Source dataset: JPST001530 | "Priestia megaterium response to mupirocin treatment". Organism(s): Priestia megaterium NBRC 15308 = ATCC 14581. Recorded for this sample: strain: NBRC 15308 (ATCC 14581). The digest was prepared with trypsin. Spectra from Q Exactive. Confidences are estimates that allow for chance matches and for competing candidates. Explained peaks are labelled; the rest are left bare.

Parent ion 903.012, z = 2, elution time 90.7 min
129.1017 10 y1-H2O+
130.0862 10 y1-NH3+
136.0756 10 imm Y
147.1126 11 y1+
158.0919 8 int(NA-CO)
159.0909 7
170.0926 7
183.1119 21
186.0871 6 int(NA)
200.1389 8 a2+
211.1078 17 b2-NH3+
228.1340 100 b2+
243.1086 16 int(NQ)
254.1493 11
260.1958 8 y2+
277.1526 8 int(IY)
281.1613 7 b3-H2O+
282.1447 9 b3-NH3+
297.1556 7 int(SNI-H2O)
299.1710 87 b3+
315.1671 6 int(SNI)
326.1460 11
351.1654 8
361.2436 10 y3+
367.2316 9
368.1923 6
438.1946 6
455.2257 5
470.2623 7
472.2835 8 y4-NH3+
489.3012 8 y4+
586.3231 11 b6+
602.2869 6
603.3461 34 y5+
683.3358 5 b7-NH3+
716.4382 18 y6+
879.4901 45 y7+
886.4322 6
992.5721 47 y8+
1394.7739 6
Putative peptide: LNALSSNIIYINQTLK
Probability: 99%
Cleavages seen: 11 of 15
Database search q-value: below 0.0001